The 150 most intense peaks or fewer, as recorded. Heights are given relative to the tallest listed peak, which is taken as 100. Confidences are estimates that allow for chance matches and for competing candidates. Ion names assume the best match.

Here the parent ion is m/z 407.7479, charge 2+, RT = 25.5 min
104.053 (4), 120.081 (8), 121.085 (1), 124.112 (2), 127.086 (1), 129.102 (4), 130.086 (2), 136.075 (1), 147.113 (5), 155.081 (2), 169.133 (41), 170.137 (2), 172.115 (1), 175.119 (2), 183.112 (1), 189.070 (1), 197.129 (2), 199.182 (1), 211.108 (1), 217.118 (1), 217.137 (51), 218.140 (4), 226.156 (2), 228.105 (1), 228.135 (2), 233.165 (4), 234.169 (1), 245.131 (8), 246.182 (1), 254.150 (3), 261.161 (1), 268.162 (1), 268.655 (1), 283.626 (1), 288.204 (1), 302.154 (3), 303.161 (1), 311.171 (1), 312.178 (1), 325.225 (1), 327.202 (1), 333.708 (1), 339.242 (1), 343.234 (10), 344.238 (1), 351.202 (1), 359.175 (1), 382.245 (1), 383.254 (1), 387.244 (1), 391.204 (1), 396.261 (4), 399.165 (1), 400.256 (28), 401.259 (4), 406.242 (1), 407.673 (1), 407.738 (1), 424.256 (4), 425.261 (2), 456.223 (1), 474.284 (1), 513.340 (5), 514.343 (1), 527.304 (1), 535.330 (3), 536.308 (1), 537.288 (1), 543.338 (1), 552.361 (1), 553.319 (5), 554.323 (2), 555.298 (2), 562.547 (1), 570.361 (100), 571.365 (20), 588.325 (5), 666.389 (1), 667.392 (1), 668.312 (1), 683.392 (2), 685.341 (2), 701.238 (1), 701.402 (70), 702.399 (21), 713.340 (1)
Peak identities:
M immonium	104.05
int. GP-CO	127.09
y1-H2O	129.10
y1-NH3	130.09
y1	147.11
int. GP	155.08
int. PV-CO	169.13
int. PV-CO+i	170.14
int. MG	189.07
int. PV	197.13
a2	217.14
a2+i	218.14
int. GIG	228.14
b2	245.13
y2	246.18
int. GPV	254.15
b3	302.15
y3-H2O	325.23
y3	343.23
y3+i	344.24
y7^2	351.20
int. MGIG	359.18
y4-H2O	382.25
y4	400.26
y4+i	401.26
y5	513.34
y5+i	514.34
y6	570.36
y6+i	571.37
y7	701.40
y7+i	702.40
Possible identities:
- IMGIGPVK (prob. 99%)
PTMs: none; Formula: C37H67N9O9S; Calculated monoisotopic mass: 813.4782 Da; Error: +3.7 ppm; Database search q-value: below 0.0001; Protein match: Acetyl-CoA acetyltransferase (Celly_2544, F0RIL7); Protein's organism: Cellulophaga lytica; Measured neutral mass: 813.481 Da

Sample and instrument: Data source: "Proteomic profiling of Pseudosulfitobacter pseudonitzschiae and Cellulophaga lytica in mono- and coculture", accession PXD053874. The study's record names Cellulophaga lytica and Pseudosulfitobacter pseudonitzschiae. Peptides were generated by digestion with trypsin. MS/MS on Orbitrap Exploris 480, fragmentation by HCD.